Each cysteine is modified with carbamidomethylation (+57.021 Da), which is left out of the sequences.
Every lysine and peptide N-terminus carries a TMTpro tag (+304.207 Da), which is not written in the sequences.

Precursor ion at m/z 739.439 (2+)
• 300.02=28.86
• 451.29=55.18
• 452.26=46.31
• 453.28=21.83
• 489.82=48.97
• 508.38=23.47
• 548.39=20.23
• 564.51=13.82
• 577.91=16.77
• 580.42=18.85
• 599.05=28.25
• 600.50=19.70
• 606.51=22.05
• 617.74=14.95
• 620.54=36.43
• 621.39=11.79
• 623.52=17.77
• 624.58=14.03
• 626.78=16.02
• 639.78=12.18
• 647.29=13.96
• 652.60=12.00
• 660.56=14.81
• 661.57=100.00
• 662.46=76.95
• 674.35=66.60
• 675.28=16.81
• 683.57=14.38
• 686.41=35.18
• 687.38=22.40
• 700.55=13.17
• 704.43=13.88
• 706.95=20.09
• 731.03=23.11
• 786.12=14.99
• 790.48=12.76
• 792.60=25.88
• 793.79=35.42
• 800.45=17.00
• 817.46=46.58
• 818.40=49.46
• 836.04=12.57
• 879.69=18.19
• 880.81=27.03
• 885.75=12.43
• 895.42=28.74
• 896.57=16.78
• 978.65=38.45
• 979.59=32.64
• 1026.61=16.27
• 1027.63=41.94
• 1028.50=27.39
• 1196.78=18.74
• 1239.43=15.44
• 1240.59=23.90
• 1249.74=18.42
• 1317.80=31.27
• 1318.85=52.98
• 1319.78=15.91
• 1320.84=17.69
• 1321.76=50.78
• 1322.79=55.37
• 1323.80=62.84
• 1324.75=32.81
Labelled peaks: y3+ = 661.57; y1+ = 451.29; b4+ = 817.46; b6+ = 1027.63; b3+ = 686.41; b6+ isotope = 1028.50; y4+ = 792.60; y5+ = 879.69; y6+ = 1026.61; y2+ = 564.51
Matches:
  FFSMPLK (confidence 0.99)
Theoretical neutral mass: 1476.8660 Da | Matched intensity: 21% | Cleavages seen: 6 of 6 | Observed mass: 1476.863 Da

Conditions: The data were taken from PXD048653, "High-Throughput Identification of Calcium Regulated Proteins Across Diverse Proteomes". Material from Homo sapiens was analysed. The sample: strain: HEK293T; material: cell lysate, soluble fraction after heating; treatment: thermal gradient 42-62 °C (PISA); fraction: 2. Cleavage enzyme: trypsin. Acquired on Orbitrap Eclipse with CID. Fragment masses are of low resolution, good to about 0.5 m/z.